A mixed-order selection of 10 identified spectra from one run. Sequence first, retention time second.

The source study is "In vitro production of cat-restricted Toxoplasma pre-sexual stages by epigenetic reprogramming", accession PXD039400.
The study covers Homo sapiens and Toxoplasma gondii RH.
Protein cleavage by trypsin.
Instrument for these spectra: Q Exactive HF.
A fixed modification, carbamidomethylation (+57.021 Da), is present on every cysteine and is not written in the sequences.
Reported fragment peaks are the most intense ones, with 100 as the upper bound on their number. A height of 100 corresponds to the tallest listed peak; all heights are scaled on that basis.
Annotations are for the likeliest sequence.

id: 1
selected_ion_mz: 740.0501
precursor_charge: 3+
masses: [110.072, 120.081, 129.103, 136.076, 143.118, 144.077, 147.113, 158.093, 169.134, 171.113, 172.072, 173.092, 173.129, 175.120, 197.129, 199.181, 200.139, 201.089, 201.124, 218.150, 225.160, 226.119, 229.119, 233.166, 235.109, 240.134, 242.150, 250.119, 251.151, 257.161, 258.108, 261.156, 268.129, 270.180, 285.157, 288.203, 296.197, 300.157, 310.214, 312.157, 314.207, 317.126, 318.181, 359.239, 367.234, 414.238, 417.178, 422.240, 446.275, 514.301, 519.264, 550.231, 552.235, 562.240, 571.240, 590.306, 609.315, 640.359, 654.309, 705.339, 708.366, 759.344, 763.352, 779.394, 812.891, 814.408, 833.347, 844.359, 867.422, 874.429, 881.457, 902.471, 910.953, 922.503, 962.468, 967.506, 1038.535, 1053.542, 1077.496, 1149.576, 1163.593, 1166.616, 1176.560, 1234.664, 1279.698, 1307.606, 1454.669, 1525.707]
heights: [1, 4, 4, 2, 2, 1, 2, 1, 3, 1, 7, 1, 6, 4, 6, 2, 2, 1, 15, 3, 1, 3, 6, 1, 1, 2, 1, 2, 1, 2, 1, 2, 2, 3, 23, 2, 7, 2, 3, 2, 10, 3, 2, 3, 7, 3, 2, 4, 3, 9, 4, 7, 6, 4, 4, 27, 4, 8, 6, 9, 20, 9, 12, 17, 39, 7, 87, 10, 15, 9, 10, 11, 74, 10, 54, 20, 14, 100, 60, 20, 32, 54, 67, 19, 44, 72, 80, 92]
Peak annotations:
mz,ion
175.120,y1+ +R
519.264,y4+ +WSA
590.306,y5+ +A
705.339,y6+ +D
962.468,y8+ +KE
1077.496,y9+ +D
1176.560,y10+ +V
1307.606,y11+ +M
654.309,y11++
1454.669,y12+ +F
1525.707,y13+ +A
763.352,y13++
812.891,y14++ +V
910.953,y16++ +PV
967.506,y17++ +L
172.072,b2+ +NG
285.157,b3+ +I
158.093,y1-NH3+
268.129,b3-NH3+
144.077,a2+
257.161,a3+
143.118,int(GI-CO)
169.134,int(PV-CO)
171.113,int(GI)
197.129,int(PV)
270.180,int(VVA)
296.197,int(PVV)
310.214,int(LPV)
318.181,int(VAF)
367.234,int(PVVA)
514.301,int(PVVAF)
120.081,immonium F
Sequences that fit:
1) NGILPVVAFMVDKEDAWSAR (prob. 99%)
RT: 317.7 min

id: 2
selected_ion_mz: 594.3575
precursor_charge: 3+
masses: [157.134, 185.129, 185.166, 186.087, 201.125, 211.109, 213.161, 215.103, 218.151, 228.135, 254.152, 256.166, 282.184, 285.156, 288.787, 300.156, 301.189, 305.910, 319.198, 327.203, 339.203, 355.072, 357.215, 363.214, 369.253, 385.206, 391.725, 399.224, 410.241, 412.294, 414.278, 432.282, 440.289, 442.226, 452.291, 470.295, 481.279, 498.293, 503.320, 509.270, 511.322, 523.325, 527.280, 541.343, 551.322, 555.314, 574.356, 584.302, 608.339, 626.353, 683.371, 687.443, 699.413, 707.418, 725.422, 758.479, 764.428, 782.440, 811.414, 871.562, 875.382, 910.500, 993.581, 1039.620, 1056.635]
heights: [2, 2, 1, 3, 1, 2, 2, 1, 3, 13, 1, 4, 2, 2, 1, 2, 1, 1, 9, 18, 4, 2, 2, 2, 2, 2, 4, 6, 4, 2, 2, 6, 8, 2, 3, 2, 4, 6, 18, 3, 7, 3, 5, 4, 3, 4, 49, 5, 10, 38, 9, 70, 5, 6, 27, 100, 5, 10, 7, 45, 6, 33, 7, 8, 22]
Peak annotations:
mz,ion
218.151,y2+ +AK
319.198,y3+ +T
432.282,y4+ +L
503.320,y5+ +A
574.356,y6+ +A
687.443,y7+ +L
758.479,y8+ +A
871.562,y9+ +L
1056.635,y11+ +GQ
228.135,b2+ +VQ
327.203,b3+ +V
440.289,b4+ +L
511.322,b5+ +A
626.353,b6+ +D
725.422,b7+ +V
782.440,b8+ +G
910.500,b9+ +Q
201.125,y2-NH3+
301.189,y3-H2O+
414.278,y4-H2O+
1039.620,y11-NH3+
211.109,b2-NH3+
608.339,b6-H2O+
707.418,b7-H2O+
764.428,b8-H2O+
412.294,a4+
157.134,int(LA-CO)
185.129,int(LA)
185.166,int(VL-CO)
186.087,int(GQ)
213.161,int(VL)
215.103,int(DV)
256.166,int(ALA)
285.156,int(VGQ)
300.156,int(LAD)
357.215,int(AALT)
369.253,int(LALA)
399.224,int(VLAD)
Sequences that fit:
1) VQVLADVGQLALAALTAK (prob. 99%)
RT: 351.3 min

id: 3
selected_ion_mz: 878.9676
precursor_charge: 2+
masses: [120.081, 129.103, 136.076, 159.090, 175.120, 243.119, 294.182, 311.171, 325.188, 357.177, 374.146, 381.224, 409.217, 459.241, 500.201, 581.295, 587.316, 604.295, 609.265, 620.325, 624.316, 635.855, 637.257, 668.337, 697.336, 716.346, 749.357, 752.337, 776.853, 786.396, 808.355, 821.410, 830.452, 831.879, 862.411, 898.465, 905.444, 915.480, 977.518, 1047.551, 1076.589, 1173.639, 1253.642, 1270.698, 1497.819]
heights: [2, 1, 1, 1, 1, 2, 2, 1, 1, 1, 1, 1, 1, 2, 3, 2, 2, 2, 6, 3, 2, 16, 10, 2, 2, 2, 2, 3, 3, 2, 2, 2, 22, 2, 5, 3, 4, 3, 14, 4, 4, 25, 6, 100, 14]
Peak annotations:
mz,ion
175.120,y1+ +R
620.325,y5+
830.452,y7+ +PL
977.518,y8+ +F
1076.589,y9+ +V
1173.639,y10+ +P
587.316,y10++
1270.698,y11+ +P
635.855,y11++
1497.819,y14+ +GGL
374.146,b4+
294.182,int(PPV)
325.188,int(GGLP)
120.081,immonium F
159.090,immonium W
Sequences that fit:
1) MQGGLPPVFPLWTSAR (prob. 99%)
RT: 266.1 min

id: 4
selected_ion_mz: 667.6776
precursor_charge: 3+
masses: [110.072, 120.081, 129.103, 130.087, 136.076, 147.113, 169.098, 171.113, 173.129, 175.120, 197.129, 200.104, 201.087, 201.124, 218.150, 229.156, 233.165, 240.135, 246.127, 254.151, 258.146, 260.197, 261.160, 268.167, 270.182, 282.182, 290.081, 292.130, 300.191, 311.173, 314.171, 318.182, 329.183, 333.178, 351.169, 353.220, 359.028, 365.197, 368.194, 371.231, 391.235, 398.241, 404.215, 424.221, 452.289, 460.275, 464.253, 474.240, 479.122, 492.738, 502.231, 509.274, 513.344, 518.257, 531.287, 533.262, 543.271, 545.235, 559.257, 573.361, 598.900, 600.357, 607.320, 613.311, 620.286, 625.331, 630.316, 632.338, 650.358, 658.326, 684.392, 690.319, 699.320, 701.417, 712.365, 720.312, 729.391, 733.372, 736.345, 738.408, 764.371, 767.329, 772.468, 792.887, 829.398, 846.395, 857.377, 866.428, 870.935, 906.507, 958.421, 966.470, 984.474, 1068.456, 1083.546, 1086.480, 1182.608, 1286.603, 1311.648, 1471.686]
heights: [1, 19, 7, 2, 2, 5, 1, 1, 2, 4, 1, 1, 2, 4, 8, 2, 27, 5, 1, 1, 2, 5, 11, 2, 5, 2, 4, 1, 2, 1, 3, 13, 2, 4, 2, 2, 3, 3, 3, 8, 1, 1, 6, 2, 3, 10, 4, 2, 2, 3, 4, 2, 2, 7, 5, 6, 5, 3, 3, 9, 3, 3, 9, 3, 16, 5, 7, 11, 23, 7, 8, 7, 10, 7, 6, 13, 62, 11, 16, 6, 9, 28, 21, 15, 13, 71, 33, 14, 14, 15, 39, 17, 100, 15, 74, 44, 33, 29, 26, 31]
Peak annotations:
mz,ion
147.113,y1+ +K
218.150,y2+ +A
333.178,y3+ +D
404.215,y4+ +A
533.262,y5+ +E
620.286,y6+ +S
733.372,y7+ +L
984.474,y9+ +HN
492.738,y9++
1083.546,y10+ +V
1182.608,y11+ +V
1311.648,y12+ +E
1471.686,y13+ +C
736.345,y13++
792.887,y14++ +L
870.935,y16++ +GV
261.160,b2+ +FL
318.182,b3+ +G
129.103,y1-H2O+
130.087,y1-NH3+
201.124,y2-NH3+
829.398,y8-H2O+
966.470,y9-H2O+
233.165,a2+
171.113,int(LG)
201.087,int(EA)
270.182,int(LGV)
290.081,int(CE)
502.231,int(VLCE)
110.072,immonium H
120.081,immonium F
Sequences that fit:
1) FLGVLCEVVHNLSEADAK (prob. 99%)
RT: 294.2 min

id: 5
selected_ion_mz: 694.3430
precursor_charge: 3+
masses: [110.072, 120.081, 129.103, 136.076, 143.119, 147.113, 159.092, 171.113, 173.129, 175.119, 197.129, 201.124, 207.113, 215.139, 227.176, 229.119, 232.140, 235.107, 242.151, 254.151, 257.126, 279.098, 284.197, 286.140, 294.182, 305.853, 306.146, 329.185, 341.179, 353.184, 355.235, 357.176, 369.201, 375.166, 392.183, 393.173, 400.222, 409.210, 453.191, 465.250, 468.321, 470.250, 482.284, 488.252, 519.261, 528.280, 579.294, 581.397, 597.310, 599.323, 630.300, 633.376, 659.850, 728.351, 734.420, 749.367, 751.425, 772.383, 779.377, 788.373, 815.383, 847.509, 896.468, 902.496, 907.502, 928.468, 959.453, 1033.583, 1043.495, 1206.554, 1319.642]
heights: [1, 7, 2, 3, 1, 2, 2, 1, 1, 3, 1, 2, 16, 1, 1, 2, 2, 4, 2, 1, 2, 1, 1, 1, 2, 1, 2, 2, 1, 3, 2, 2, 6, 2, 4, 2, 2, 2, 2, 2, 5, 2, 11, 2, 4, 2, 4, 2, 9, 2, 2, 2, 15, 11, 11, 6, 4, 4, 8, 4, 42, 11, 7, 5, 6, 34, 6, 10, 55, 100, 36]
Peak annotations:
mz,ion
175.119,y1+ +R
232.140,y2+ +G
369.201,y3+ +H
482.284,y4+ +I
597.310,y5+ +D
728.351,y6+ +M
815.383,y7+ +S
928.468,y8+ +L
1043.495,y9+ +D
1206.554,y10+ +Y
1319.642,y11+ +L
235.107,b2+ +SF
306.146,b3+ +A
393.173,b4+ +S
579.294,y5-H2O+
779.377,y13-H2O++
375.166,b4-H2O+
488.252,b5-H2O+
207.113,a2+
173.129,int(SL-CO)
201.124,int(SL)
229.119,int(DL)
242.151,int(LQ)
257.126,int(QQ)
279.098,int(YD)
329.185,int(SLQ)
392.183,int(LYD)
400.222,int(ASLQ)
110.072,immonium H
120.081,immonium F
136.076,immonium Y
Sequences that fit:
1) SFASLQQLYDLSMDIHGR (prob. 99%)
RT: 265.4 min

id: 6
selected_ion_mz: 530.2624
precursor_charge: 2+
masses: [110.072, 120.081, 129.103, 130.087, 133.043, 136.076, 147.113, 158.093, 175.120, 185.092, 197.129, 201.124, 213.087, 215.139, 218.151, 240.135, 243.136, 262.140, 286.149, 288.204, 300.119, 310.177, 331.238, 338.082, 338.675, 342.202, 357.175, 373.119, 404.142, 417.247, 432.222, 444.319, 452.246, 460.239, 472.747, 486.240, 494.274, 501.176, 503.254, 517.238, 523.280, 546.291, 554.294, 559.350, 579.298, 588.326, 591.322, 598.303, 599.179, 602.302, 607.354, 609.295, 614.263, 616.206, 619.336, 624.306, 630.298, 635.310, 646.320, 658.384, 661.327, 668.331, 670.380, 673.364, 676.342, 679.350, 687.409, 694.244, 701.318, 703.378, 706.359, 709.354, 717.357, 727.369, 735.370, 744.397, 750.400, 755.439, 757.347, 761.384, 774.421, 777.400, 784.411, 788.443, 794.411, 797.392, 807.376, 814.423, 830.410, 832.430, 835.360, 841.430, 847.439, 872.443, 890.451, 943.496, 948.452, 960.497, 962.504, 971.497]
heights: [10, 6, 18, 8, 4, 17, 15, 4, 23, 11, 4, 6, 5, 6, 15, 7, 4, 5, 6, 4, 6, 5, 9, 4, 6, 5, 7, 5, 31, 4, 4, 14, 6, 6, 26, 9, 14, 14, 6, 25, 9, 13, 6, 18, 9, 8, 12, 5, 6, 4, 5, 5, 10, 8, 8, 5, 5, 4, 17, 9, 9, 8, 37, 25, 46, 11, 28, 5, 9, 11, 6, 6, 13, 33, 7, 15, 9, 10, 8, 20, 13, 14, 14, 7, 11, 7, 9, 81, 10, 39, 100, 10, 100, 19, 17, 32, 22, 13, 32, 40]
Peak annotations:
mz,ion
147.113,y1+ +K
218.151,y2+ +A
331.238,y3+ +L
444.319,y4+ +L
559.350,y5+ +D
687.409,y6+ +Q
847.439,y7+ +C
472.747,y8++ +P
213.087,b2+ +DP
373.119,b3+ +C
501.176,b4+ +Q
616.206,b5+ +D
129.103,y1-H2O+
130.087,y1-NH3+
201.124,y2-NH3+
670.380,y6-NH3+
830.410,y7-NH3+
599.179,b5-NH3+
185.092,a2+
342.202,int(DLL)
614.263,int(PCQDL)
133.043,immonium C(cam)
Sequences that fit:
1) DPCQDLLAK (prob. 99%)
RT: 57.5 min

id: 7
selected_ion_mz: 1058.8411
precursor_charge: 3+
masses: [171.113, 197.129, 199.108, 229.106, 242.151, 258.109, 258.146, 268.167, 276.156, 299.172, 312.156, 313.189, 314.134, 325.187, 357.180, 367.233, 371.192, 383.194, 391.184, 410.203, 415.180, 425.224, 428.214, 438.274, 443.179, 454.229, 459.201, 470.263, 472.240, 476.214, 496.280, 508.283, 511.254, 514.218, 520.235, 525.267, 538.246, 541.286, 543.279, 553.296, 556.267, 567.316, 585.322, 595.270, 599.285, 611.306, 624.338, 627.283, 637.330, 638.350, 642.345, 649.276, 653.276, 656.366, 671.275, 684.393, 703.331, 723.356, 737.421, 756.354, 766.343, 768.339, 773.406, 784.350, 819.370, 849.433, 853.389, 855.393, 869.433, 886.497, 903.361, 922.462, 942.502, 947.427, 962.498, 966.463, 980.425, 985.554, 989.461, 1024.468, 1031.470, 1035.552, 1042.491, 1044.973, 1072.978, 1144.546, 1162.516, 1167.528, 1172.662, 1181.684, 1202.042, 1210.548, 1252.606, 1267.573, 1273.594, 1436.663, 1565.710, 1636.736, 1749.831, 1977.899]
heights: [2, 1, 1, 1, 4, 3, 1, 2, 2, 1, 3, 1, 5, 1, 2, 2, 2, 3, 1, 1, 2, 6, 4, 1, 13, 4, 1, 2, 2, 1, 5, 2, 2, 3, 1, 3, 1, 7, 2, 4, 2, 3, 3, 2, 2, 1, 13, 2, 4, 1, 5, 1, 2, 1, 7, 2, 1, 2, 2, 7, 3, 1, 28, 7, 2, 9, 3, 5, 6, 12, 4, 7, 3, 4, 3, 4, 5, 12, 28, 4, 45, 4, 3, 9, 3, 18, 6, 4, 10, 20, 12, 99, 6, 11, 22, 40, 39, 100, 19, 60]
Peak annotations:
mz,ion
276.156,y2+ +EK
391.184,y3+ +D
520.235,y4+ +E
649.276,y5+ +E
1031.470,y8+ +PRE
1144.546,y9+ +L
1273.594,y10+ +E
1436.663,y11+ +Y
1565.710,y12+ +E
1636.736,y13+ +A
1749.831,y14+ +I
1977.899,y16+ +PM
989.461,y16++
1210.548,y20++
171.113,b2+ +AV
242.151,b3+ +A
313.189,b4+ +A
428.214,b5+ +D
642.345,b7+ +LT
258.146,y2-H2O+
459.201,y7-NH3++
1044.973,y17-H2O++
1202.042,y20-NH3++
410.203,b5-H2O+
624.338,b7-H2O+
737.421,b8-H2O+
199.108,int(PT)
258.109,int(AAD)
314.134,int(PTD)
357.180,int(VAAD)
371.192,int(AADL)
443.179,int(PTDE)
671.275,int(PTDEPM)
Sequences that fit:
1) AVAADLTLPTDEPMIAEYELPREEEDEK (prob. 99%)
Further peaks fit a co-eluting peptide: NPYTWYTKDEYDECEPVVLPSVDDLK, charge 3, m/z 1059.16; its peaks: b4+ 476.214, y7+ 773.406, y9+ 985.554, y11+ 1181.684
RT: 209.5 min

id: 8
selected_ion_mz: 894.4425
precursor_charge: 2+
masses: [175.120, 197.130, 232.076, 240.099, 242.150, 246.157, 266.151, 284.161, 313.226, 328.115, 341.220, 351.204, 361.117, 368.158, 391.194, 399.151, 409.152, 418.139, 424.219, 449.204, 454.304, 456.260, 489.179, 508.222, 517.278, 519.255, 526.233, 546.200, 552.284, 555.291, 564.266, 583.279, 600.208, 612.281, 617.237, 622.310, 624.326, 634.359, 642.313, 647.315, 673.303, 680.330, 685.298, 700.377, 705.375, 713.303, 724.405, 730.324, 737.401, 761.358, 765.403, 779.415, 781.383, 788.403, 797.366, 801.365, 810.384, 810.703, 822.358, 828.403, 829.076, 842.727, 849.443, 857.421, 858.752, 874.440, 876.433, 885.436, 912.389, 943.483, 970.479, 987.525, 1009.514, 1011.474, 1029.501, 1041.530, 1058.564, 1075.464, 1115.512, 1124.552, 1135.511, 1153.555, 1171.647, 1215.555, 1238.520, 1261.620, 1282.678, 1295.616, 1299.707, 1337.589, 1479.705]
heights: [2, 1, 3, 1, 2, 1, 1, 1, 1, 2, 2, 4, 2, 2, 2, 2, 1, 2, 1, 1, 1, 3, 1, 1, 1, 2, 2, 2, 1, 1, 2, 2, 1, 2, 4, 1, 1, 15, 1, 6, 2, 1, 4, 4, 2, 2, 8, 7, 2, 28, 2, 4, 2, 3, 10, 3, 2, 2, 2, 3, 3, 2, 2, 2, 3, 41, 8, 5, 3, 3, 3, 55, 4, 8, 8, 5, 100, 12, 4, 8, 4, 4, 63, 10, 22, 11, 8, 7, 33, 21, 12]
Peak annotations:
mz,ion
175.120,y1+ +R
391.194,y3+ +SE
519.255,y4+ +Q
647.315,y5+ +Q
761.358,y6+ +N
874.440,y7+ +L
987.525,y8+ +L
1058.564,y9+ +A
1171.647,y10+ +L
1299.707,y11+ +Q
232.076,b2+ +AC
361.117,b3+ +E
489.179,b4+ +Q
617.237,b5+ +Q
730.324,b6+ +L
801.365,b7+ +A
857.421,y7-NH3+
1041.530,y9-NH3+
1282.678,y11-NH3+
705.375,y12-H2O++
600.208,b5-NH3+
1009.514,b9-H2O+
1124.552,b10-NH3+
885.436,precursor-H2O++
242.150,int(QL)
341.220,int(LLN)
418.139,int(CEQ)
546.200,int(CEQQ)
Sequences that fit:
1) ACEQQLALLNQQSER (prob. 99%)
RT: 73.1 min

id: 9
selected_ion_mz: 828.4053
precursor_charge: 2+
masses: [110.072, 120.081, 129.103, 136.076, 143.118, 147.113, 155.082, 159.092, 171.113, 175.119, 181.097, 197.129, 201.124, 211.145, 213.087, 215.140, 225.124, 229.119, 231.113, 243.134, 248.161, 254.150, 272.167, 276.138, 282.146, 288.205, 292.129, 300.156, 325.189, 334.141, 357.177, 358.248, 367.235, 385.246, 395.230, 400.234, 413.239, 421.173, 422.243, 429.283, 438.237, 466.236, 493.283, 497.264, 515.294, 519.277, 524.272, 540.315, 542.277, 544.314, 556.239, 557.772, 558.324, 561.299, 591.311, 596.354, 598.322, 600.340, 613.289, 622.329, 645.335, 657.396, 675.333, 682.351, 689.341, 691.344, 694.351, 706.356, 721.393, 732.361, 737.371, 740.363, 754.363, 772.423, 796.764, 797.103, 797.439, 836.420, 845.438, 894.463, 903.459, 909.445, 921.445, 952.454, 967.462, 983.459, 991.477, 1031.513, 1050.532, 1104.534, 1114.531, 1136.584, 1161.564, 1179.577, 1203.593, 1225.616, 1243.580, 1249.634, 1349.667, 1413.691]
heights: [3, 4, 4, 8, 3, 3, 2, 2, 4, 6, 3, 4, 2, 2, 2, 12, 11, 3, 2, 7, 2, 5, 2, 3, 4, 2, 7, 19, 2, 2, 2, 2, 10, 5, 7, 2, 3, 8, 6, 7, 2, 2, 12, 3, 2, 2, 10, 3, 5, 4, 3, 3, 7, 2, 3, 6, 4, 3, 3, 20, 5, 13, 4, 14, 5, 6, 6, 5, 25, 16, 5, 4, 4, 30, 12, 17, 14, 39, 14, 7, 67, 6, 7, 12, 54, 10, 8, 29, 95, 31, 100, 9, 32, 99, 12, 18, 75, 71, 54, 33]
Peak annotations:
mz,ion
147.113,y1+ +K
422.243,y3+ +M(+15.99)K
493.283,y4+ +A
622.329,y5+ +E
721.393,y6+ +V
836.420,y7+ +D
967.462,y8+ +M
1114.531,y9+ +F
557.772,y9++
1243.580,y10+ +E
1413.691,y12+ +GL
243.134,b2+ +EL
300.156,b3+ +G
413.239,b4+ +L
542.277,b5+ +E
689.341,b6+ +F
129.103,y1-H2O+
358.248,y3-CH4SO+
429.283,y4-CH4SO+
558.324,y5-CH4SO+
657.396,y6-CH4SO+
772.423,y7-CH4SO+
903.459,y8-CH4SO+
1050.532,y9-CH4SO+
1179.577,y10-CH4SO+
613.289,y10-H2O++
225.124,b2-H2O+
282.146,b3-H2O+
395.230,b4-H2O+
524.272,b5-H2O+
215.140,a2+
385.246,a4+
120.081,immonium F
Sequences that fit:
1) ELGLEFMDVEAM(+15.99)KK (prob. 99%)
RT: 152.1 min

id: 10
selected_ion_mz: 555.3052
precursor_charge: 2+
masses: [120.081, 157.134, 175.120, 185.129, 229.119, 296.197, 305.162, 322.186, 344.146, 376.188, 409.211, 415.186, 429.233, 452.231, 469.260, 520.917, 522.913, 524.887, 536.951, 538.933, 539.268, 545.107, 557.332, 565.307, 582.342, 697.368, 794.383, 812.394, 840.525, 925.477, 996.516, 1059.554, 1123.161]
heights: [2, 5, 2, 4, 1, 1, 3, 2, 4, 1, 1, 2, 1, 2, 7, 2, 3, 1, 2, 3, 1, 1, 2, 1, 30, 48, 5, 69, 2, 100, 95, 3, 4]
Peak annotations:
mz,ion
175.120,y1+ +R
322.186,y2+ +F
469.260,y3+ +F
582.342,y4+ +L
697.368,y5+ +D
812.394,y6+ +D
925.477,y7+ +L
996.516,y8+ +A
185.129,b2+ +IA
305.162,y2-NH3+
452.231,y3-NH3+
794.383,y6-H2O+
157.134,a2+
229.119,int(LD)
344.146,int(LDD)
376.188,int(DLF)
415.186,int(ALDD)
120.081,immonium F
Sequences that fit:
1) IALDDLFFR (prob. 99%)
RT: 243.4 min